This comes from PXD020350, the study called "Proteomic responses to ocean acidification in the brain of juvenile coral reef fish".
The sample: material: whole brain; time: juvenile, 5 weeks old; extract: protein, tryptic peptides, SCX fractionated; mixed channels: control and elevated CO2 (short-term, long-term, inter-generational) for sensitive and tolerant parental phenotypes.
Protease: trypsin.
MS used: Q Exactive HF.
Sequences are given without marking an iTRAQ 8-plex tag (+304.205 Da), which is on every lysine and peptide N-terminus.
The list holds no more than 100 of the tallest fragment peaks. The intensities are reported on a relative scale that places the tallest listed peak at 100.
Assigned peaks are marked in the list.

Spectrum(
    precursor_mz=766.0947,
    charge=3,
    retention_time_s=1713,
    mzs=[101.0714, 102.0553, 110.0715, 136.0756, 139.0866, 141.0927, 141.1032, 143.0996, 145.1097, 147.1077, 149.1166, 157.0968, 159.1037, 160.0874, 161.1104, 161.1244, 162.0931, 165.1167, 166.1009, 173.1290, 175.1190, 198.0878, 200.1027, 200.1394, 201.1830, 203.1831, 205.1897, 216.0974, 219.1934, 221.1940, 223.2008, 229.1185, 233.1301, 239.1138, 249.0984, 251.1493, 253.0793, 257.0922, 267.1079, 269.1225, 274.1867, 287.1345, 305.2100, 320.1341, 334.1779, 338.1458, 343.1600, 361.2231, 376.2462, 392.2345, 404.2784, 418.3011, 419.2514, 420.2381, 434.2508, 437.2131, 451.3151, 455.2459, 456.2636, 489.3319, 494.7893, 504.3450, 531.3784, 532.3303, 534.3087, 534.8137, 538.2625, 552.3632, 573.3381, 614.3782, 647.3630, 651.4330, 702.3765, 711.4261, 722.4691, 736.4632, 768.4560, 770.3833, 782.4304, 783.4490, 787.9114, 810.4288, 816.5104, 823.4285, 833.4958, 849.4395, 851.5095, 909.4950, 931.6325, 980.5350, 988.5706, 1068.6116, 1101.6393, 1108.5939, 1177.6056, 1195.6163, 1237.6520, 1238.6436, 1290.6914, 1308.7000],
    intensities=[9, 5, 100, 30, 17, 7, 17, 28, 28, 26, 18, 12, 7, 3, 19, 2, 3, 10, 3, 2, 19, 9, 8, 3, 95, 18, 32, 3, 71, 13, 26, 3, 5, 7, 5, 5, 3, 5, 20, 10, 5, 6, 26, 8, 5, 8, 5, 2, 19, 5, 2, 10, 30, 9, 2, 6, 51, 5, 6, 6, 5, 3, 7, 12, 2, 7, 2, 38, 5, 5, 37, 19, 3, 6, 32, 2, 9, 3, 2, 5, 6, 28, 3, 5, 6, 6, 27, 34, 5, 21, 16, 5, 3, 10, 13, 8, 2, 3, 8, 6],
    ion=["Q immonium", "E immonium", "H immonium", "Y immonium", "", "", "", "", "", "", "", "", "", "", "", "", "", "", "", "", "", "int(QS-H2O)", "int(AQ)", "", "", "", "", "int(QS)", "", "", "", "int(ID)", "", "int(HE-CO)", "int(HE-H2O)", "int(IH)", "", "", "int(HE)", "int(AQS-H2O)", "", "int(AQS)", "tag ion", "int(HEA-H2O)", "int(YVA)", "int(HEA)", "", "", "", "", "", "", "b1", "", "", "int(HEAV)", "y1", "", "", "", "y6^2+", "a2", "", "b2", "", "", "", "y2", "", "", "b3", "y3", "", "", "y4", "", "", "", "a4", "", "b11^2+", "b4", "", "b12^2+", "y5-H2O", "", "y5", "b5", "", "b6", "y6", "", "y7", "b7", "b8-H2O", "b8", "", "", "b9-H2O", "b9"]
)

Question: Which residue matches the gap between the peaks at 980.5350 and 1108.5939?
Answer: The match is glutamine (Q): gap 128.0589, residue mass 128.0586.

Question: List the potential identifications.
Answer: NIDYVAQSIHEAVTK
How sure: very strong, 99%

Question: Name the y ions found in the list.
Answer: y1, y2, y3, y4, y5, y6 and y7.

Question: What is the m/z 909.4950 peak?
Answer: m/z 909.4950 is b5: the first 5 residues (NIDYV), charge 1+.

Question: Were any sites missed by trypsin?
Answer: No missed sites.